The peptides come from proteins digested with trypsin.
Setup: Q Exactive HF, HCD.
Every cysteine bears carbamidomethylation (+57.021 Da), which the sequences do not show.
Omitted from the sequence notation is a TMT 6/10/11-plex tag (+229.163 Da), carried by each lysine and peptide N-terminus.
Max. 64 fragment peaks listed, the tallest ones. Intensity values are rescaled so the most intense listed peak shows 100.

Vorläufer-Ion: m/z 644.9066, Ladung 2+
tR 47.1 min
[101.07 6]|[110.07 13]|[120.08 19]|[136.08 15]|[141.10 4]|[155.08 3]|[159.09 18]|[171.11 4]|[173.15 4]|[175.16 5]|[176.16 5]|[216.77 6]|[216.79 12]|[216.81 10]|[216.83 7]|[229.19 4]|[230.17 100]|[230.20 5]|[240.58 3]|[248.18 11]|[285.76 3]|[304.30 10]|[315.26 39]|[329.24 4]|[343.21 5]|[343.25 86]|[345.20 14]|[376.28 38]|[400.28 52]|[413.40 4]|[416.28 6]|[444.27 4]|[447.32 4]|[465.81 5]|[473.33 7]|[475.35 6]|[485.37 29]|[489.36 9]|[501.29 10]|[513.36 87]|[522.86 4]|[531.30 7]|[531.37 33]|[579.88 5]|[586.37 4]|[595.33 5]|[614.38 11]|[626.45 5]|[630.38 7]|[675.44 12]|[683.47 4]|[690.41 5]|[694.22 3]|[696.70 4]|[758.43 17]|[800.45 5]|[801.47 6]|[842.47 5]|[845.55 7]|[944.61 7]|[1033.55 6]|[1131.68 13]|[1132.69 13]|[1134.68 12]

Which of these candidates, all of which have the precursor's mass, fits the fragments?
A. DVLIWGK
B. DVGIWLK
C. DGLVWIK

B
b and y ions matched in the spectrum: 5 for A, 10 for B and 7 for C.

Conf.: 99%
Peaks accounted for: 159.09 is imm. W | 230.17 is intact tag | 345.20 is b1 | 376.28 is y1 | 416.28 is a2 | 444.27 is b2 | 489.36 is y2 | 501.29 is b3 | 614.38 is b4 | 675.44 is y3 | 800.45 is b5 | 845.55 is y5 | 944.61 is y6